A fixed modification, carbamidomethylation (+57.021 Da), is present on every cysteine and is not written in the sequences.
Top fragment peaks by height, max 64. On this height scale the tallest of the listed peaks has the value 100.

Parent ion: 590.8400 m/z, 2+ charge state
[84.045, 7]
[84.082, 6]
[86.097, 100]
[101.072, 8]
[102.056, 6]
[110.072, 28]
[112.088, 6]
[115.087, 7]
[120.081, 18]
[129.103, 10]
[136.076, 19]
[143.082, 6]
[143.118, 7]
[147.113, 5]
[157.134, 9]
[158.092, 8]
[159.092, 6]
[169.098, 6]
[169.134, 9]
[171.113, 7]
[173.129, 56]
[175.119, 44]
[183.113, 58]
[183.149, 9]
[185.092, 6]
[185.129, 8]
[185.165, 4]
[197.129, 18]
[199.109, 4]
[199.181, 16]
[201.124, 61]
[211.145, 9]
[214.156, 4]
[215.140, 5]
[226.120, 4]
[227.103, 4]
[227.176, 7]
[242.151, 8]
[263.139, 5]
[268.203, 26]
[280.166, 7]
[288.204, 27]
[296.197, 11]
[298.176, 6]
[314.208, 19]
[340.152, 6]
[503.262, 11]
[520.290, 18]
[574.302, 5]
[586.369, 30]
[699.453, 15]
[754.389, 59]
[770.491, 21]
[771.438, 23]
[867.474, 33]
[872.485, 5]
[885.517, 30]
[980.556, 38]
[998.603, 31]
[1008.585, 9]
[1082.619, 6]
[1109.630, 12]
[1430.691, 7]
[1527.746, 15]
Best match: TVLLYAPTFR
Est. probability: 0.99
PTMs: none
Monoisotopic mass: 1179.6652 Da
Cleavages seen: 5 of 9
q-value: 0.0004
Taxon: Streptomyces rimosus
Order taken from the database: T1-V2, Y5-A6, P7-F9
Labelled peaks: 86.097 immonium L/I, 112.088 immonium R-NH3, 120.081 immonium F, 136.076 immonium Y, 158.092 y1-NH3, 169.098 int. AP, 171.113 int. PT-CO, 173.129 a2, 175.119 y1, 183.113 b2-H2O, 199.109 int. PT, 199.181 int. LL-CO, 201.124 b2, 227.176 int. LL, 296.197 b3-H2O, 314.208 b3, 503.262 y4-NH3, 520.290 y4, 574.302 y5-NH3, 754.389 y6, 867.474 y7, 980.556 y8

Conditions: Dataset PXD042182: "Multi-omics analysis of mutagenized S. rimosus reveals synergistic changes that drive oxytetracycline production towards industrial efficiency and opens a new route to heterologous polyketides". The sample analysed here came from Streptomyces rimosus subsp. rimosus. Conditions of this sample: material: cells. The peptides come from proteins digested with trypsin. Measurements were performed with Q Exactive HF as the instrument. Peaks come from MaxQuant's processed lists, in which most multiply charged fragments are given as 1+.